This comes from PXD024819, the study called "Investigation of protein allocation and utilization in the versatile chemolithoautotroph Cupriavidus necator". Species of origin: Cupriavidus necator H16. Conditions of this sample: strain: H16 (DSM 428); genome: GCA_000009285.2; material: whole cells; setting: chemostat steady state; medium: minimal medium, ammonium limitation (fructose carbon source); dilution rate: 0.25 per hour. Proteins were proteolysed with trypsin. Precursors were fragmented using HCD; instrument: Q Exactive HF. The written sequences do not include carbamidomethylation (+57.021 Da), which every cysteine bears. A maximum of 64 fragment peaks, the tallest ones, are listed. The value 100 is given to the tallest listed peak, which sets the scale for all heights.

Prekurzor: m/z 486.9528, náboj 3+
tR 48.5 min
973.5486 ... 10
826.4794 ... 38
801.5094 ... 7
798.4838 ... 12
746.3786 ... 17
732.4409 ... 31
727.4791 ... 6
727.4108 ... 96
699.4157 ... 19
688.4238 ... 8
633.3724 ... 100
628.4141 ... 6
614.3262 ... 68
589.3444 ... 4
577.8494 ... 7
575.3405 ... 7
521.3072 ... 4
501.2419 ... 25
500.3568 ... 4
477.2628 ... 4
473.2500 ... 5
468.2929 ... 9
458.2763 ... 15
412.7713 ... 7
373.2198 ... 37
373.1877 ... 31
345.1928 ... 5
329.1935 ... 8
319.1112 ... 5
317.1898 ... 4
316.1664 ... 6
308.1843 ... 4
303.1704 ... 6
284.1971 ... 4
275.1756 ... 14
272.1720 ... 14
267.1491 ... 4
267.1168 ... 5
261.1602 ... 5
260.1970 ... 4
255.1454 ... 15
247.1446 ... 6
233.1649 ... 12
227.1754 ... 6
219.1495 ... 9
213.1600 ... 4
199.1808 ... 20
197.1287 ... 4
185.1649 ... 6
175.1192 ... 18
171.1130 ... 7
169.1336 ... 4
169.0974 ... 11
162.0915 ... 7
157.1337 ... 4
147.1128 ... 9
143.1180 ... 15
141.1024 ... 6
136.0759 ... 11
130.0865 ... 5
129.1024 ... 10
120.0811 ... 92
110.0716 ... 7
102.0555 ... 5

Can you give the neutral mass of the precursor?
Multiplying (m/z − 1.00728) by 3 gives a neutral mass of 1457.837 Da.

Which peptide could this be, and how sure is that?
#1 NRTELLVFLTPR (prob. 99%)

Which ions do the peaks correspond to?
175.1192 y1 +R
272.1720 y2 +P
373.2198 y3 +T
633.3724 y5 +FL
317.1898 y5^2
732.4409 y6 +V
501.2419 b4
614.3262 b5 +L
727.4108 b6 +L
826.4794 b7 +V
973.5486 b8 +F
255.1454 y2-NH3
468.2929 y4-H2O
308.1843 y5-H2O^2
473.2500 a4
699.4157 a6
798.4838 a7
185.1649 internal-LV-CO
199.1808 internal-LL-CO
213.1600 internal-LV
219.1495 internal-VF-CO
227.1754 internal-LL
233.1649 internal-FL-CO
247.1446 internal-VF
261.1602 internal-FL
102.0555 E immonium
120.0811 F immonium

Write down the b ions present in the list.
b4, b5, b6, b7 and b8.

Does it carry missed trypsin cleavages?
The count is 1, after R2.

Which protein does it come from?
Type IV pilus biogenesis and competence protein PilQ (pilQ2, Q0K667), residues 686 to 697.